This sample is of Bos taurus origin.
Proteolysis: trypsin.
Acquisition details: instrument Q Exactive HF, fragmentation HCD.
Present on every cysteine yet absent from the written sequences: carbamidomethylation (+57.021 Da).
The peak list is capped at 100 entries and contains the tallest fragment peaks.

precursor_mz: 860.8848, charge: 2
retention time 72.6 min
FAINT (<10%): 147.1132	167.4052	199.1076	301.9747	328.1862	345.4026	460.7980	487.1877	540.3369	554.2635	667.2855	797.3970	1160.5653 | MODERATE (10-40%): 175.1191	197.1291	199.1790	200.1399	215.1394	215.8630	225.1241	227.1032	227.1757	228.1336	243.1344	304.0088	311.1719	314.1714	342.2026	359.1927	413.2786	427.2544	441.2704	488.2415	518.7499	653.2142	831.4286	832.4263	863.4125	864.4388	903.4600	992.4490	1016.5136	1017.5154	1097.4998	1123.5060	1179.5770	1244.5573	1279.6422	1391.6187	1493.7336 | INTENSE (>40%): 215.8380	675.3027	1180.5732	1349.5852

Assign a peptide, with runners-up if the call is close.
  ELEPEMEFEVEPDK [99%]

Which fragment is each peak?
147.1132 [y1], 359.1927 [y3], 488.2415 [y4], 863.4125 [y7], 992.4490 [y8], 1123.5060 [y9], 1349.5852 [y11], 675.3027 [y11²⁺], 243.1344 [b2], 225.1241 [b2-H2O], 215.1394 [a2], 487.1877 [internal-EPEM]

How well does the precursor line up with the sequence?
The calculated value is m/z 860.8847, and the resulting error is +0.1 ppm.

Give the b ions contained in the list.
b2.

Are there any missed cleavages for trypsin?
Missed sites: 0.